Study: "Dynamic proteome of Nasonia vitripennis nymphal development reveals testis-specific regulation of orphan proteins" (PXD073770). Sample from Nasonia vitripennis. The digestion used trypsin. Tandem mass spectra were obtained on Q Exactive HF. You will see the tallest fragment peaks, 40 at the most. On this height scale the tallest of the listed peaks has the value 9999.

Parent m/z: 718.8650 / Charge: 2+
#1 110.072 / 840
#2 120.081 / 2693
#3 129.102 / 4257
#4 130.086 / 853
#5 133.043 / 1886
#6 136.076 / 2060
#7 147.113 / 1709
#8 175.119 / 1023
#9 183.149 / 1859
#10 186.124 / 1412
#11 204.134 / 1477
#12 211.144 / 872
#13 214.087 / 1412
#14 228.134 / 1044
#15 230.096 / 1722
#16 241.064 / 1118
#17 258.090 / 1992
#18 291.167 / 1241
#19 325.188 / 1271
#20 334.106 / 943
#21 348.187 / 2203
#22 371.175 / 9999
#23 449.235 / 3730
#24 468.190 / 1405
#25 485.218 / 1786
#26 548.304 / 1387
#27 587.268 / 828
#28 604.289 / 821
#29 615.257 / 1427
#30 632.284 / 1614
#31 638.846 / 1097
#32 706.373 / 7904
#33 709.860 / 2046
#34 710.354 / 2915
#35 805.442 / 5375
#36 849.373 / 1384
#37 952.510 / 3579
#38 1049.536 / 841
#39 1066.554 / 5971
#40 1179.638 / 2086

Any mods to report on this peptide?
The answer is yes: carbamidomethylation on C1.

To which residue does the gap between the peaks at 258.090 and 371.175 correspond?
That is a gap of 113.085, so it matches leucine or isoleucine (L/I) (residue mass 113.084).

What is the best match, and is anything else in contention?
#1 C(+57.02)PINFVGTVTGSGK (0.99)

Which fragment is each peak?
[(120.08, "immonium F"), (129.10, "y1-H2O"), (130.09, "y1-NH3"), (133.04, "a1"), (147.11, "y1"), (183.15, "int PI-CO"), (186.12, "y2-H2O"), (204.13, "y2"), (211.14, "int PI"), (228.13, "int IN"), (230.10, "a2"), (258.09, "b2"), (291.17, "y3"), (325.19, "int PIN"), (348.19, "y4"), (371.18, "b3"), (449.24, "y5"), (468.19, "b4-NH3"), (485.22, "b4"), (548.30, "y6"), (604.29, "a5"), (615.26, "b5-NH3"), (632.28, "b5"), (638.85, "y13^2+"), (706.37, "y8"), (709.86, "parent-H2O^2+"), (710.35, "parent-NH3^2+"), (805.44, "y9"), (952.51, "y10"), (1049.54, "y11-NH3"), (1066.55, "y11"), (1179.64, "y12")]

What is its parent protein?
Phosphoribosylformylglycinamidine synthase (A0A7M7QV66), residues 582 to 595.

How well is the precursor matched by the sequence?
The theoretical m/z is 718.8638, which gives an error of +1.7 ppm.

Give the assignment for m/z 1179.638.
The ion y12 accounts for m/z 1179.638: the last 12 residues (INFVGTVTGSGK), charge 1+.

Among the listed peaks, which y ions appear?
y1, y2, y3, y4, y5, y6, y8, y9, y10, y11, y12 and y13.